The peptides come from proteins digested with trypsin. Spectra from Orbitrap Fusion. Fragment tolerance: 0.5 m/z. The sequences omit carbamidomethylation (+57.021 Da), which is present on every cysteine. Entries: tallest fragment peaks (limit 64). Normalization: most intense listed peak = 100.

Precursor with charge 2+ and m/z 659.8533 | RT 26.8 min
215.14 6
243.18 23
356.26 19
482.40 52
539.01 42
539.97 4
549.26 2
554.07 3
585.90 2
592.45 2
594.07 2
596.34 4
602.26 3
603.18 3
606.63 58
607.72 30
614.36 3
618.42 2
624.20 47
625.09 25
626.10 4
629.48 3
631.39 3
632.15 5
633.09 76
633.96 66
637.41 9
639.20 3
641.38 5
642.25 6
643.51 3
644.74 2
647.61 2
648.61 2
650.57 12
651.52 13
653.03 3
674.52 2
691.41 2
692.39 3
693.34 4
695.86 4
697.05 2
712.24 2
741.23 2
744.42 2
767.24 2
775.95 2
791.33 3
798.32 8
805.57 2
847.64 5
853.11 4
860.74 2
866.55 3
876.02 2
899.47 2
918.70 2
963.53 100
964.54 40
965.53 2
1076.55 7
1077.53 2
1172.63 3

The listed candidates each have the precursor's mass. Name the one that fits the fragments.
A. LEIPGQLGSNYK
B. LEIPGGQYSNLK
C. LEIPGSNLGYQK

B fits best.

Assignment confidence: 0.99
Fragment matches:
a2	215.14
b2	243.18
b3	356.26
y9^2	482.40
y10^2	539.01
b6-H2O	549.26
y5	624.20
y5 iso1	625.09
prec-H2O^2	650.57
y8	866.55
y9	963.53
y9 iso1	964.54
y10	1076.55
y10 iso1	1077.53
b11	1172.63